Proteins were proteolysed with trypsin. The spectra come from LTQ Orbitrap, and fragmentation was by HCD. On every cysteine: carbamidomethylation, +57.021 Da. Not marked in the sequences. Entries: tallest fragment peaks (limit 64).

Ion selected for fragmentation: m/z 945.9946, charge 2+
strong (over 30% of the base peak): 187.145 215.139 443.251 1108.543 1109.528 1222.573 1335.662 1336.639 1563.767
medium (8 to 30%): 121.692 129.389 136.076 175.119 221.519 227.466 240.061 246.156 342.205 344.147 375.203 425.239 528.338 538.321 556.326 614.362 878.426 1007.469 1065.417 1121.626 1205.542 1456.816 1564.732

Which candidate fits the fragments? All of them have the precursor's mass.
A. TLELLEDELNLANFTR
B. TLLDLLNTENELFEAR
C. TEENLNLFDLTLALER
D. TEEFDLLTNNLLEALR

Selected: B, TLLDLLNTENELFEAR. Matched b and y ion counts: 2 for A, 12 for B, 1 for C and 1 for D.

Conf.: 99%
Ions assigned:
175.119: y1
246.156: y2
375.203: y3
878.426: y7
1007.469: y8
1108.543: y9
1222.573: y10
1335.662: y11
1563.767: y13
215.139: b2
443.251: b4
556.326: b5
1205.542: y10-NH3
425.239: b4-H2O
538.321: b5-H2O
187.145: a2
528.338: a5
342.205: LLD internal